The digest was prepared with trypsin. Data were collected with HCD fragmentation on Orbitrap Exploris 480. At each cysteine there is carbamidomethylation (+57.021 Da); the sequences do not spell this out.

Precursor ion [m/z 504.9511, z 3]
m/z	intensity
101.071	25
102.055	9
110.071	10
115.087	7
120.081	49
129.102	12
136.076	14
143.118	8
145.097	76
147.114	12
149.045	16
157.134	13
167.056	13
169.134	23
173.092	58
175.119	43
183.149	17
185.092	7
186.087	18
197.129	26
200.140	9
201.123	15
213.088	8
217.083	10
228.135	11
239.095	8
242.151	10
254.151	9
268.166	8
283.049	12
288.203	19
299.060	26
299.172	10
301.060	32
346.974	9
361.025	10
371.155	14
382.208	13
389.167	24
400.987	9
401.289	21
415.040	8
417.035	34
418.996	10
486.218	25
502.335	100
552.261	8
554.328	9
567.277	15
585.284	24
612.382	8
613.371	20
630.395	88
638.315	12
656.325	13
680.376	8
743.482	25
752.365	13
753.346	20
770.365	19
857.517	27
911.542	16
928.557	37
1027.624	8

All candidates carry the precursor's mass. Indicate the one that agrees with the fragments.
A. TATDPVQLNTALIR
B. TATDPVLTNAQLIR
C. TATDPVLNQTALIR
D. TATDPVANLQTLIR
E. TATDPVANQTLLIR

Choose D, TATDPVANLQTLIR.

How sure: 99%
Peak assignments: 101.071 is immonium Q, 145.097 is a2, 169.134 is int(PV-CO), 173.092 is b2, 175.119 is y1, 185.092 is int(DP-CO), 186.087 is int(AN), 197.129 is int(PV), 200.140 is int(NL-CO), 213.088 is int(DP), 217.083 is int(TD), 228.135 is int(NL), 242.151 is int(LQ), 268.166 is int(PVA), 288.203 is y2, 299.172 is int(ANL), 371.155 is b4-H2O, 382.208 is int(PVAN), 389.167 is b4, 401.289 is y3, 486.218 is b5, 502.335 is y4, 554.328 is y10-NH3 2+, 567.277 is b6-H2O, 585.284 is b6, 612.382 is y5-H2O, 613.371 is y5-NH3, 630.395 is y5, 638.315 is b7-H2O, 656.325 is b7, 743.482 is y6, 752.365 is b8-H2O, 753.346 is b8-NH3, 770.365 is b8, 857.517 is y7, 911.542 is y8-NH3, 928.557 is y8, 1027.624 is y9